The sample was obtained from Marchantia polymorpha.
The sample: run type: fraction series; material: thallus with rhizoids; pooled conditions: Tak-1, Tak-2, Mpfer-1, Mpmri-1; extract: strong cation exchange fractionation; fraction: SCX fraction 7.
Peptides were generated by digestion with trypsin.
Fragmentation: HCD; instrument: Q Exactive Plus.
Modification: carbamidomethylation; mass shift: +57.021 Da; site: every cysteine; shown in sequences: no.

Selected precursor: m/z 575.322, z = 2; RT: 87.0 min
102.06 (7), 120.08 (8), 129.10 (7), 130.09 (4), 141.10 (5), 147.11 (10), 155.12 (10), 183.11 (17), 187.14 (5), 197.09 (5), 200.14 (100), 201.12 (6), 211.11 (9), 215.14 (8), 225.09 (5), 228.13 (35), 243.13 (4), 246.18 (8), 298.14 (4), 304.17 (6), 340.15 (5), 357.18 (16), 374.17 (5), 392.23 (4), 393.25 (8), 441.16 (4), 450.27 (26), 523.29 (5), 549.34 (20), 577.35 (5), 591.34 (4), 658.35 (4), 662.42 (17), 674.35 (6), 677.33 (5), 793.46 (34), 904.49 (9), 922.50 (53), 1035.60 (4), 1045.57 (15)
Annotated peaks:
102.06	imm. E
120.08	imm. F
129.10	y1-H2O
130.09	y1-NH3
147.11	y1
200.14	a2
211.11	b2-NH3
215.14	LE-CO internal
228.13	b2
243.13	LE internal
246.18	y2
304.17	VGF internal
340.15	b3-NH3
357.18	b3
374.17	LEM internal
393.25	y3
450.27	y4
549.34	y5
662.42	y6
793.46	y7
904.49	y8-H2O
922.50	y8
Likeliest peptide: NLEMLVGFVK
Confidence in the match: very strong, 99%
Alternatives: none found
Elemental formula: C53H88N12O14S | Calculated mass: 1148.6264 Da | Intensity explained: 78% | Bond coverage: 8 of 9 | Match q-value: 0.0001 | Stretches of unproven order: N1-L2